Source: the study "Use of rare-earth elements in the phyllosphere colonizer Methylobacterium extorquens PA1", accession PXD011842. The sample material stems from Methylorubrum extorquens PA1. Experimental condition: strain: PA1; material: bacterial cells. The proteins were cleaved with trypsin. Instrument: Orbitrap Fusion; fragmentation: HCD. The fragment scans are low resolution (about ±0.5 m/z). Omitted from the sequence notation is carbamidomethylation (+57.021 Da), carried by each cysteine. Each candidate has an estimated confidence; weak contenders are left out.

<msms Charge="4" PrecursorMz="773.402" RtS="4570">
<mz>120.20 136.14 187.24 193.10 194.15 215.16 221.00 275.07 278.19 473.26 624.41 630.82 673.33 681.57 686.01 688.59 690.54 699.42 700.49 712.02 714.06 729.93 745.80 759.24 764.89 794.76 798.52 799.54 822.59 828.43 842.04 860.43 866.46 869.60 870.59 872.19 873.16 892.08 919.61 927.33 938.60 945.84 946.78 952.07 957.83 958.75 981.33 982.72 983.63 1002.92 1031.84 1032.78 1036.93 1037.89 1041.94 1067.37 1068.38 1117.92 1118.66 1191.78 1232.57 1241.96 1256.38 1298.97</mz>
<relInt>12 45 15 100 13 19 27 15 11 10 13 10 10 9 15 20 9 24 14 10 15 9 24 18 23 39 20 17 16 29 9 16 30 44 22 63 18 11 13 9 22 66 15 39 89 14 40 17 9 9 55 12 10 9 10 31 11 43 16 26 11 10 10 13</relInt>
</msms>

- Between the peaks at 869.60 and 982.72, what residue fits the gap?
  The separation is 113.12, consistent with leucine or isoleucine (L/I) at residue mass 113.08.

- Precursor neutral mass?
  Take the m/z, subtract 1.00728, multiply what remains by 4, and you get 3089.579 Da.

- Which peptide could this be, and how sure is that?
  GYGGCNTFTATAFPLREQHLAVGPLALTK (prob. 99%)

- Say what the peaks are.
  120.20 [imm F], 136.14 [imm Y], 193.10 [a2], 221.00 [b2], 278.19 [b3], 624.41 [y6-H2O or y12²⁺], 630.82 [y17³⁺], 699.42 [y7], 700.49 [y7+i], 712.02 [y20³⁺], 794.76 [y22³⁺], 798.52 [y8], 828.43 [y23³⁺], 866.46 [y24³⁺], 869.60 [y9], 870.59 [y9+i], 872.19 [y16²⁺], 919.61 [y25³⁺], 938.60 [y26³⁺], 945.84 [y17²⁺], 957.83 [y27³⁺], 981.33 [y18²⁺], 982.72 [y10], 983.63 [y10+i], 1031.84 [y19²⁺], 1067.37 [y20²⁺], 1117.92 [y21²⁺], 1241.96 [y23²⁺], 1298.97 [y24²⁺]

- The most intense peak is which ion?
  Ion a2 is the peak at m/z 193.10: the first 2 residues (GY), charge 1+, minus CO.

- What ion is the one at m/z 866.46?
  Peak at m/z 866.46, assigned y24³⁺: the last 24 residues (NTFTATAFPLREQHLAVGPLALTK), charge 3+.

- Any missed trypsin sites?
  1, located after R16.